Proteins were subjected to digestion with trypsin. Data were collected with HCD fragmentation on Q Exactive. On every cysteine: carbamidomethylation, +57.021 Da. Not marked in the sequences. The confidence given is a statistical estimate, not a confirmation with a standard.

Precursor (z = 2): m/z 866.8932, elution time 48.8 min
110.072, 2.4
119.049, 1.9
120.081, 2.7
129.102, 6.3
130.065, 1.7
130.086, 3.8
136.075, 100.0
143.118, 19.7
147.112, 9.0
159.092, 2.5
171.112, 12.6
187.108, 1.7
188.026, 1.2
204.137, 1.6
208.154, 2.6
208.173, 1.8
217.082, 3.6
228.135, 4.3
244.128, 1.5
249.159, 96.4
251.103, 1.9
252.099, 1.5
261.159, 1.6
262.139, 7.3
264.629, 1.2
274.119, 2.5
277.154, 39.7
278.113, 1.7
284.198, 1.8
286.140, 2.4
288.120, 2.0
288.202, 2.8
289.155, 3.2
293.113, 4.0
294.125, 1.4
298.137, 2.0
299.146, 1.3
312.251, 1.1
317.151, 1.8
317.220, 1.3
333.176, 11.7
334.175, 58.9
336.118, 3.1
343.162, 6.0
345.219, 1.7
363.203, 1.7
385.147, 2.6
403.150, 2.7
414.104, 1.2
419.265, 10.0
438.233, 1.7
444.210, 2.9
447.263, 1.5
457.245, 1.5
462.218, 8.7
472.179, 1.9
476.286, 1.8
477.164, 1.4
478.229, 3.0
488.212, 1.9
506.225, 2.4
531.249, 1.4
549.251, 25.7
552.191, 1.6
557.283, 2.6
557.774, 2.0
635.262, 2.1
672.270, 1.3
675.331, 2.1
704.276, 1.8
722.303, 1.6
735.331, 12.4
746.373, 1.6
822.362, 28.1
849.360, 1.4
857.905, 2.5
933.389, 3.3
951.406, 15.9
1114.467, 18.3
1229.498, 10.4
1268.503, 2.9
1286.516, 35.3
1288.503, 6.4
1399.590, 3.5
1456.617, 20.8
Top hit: YLGLGDYESWSEADK
Confidence: 50%
Other possibilities: YLGIGDYESWSEADK - 50%
I/L variants: identical fragment masses.
Neutral mass: 1731.772 Da
Assignments (best match): {"y1 +K": 147.11, "y2 +D": 262.14, "y3 +A": 333.18, "y4 +E": 462.22, "y5 +S": 549.25, "y6 +W": 735.33, "y7 +S": 822.36, "y8 +E": 951.41, "y9 +Y": 1114.47, "y10 +D": 1229.50, "y11 +G": 1286.52, "y12 +L": 1399.59, "y13 +G": 1456.62, "b2 +YL": 277.15, "b3 +G": 334.18, "b4 +L": 447.26, "y1-H2O": 129.10, "y1-NH3": 130.09, "y2-H2O": 244.13, "y4-H2O": 444.21, "y8-H2O": 933.39, "y11-H2O": 1268.50, "a2": 249.16, "a4": 419.27, "internal LG-CO": 143.12, "internal LG": 171.11, "internal ES": 217.08, "internal GLG": 228.14, "internal SW": 274.12, "internal LGL": 284.20, "internal LGD": 286.14, "internal SEA": 288.12, "internal YE": 293.11, "internal GDY": 336.12, "internal GLGD": 343.16, "imm(Y)": 136.08, "imm(W)": 159.09}